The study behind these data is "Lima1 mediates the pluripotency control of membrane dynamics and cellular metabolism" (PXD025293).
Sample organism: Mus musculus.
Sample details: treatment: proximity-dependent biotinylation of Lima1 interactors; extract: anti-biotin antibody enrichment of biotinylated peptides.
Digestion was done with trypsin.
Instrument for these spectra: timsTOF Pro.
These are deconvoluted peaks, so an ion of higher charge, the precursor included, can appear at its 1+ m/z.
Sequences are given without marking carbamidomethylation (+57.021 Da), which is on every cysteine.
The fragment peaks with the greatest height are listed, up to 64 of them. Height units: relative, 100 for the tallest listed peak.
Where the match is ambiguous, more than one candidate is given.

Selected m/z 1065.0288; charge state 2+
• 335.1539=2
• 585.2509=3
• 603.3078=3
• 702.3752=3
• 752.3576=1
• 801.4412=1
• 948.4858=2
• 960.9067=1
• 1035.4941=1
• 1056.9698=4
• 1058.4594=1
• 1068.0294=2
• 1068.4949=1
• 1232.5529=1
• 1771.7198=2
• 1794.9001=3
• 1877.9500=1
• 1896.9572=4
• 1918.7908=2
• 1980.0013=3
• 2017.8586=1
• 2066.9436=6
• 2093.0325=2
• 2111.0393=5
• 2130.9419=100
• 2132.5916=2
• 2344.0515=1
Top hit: HCVTLDLPPEKLIDYCR (about even)
Neutral mass: 2128.043 Da
Identified fragments: 335.1539 y2 | 702.3752 b12 2+ | 1794.9001 b15